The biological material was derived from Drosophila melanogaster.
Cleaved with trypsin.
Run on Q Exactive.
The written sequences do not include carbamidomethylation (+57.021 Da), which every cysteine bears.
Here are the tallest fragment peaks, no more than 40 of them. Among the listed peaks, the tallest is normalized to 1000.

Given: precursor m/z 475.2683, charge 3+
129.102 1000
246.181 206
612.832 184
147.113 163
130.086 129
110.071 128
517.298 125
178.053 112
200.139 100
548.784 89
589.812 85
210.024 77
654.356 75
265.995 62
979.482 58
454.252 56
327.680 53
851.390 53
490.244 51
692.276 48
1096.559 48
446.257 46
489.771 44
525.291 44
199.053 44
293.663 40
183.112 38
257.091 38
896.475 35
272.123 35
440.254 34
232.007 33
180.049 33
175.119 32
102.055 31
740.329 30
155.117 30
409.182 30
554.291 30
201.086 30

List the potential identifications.
1) AKKAEELHAAEVK - 99%

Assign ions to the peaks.
imm. E: 102.06
imm. H: 110.07
y1-H2O: 129.10
y1-NH3: 130.09
y1: 147.11
b2-NH3: 183.11
b2: 200.14
int. AE: 201.09
y2: 246.18
int. AAE: 272.12
y6 2+: 327.68
int. HAAE: 409.18
y4: 446.26
b8 2+: 454.25
b9 2+: 489.77
y5: 517.30
b10 2+: 525.29
y10 2+: 548.78
b11 2+: 589.81
y11 2+: 612.83
y6: 654.36
y8: 896.48
y10: 1096.56

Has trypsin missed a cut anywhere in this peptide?
It contains 2, located after K2 and K3.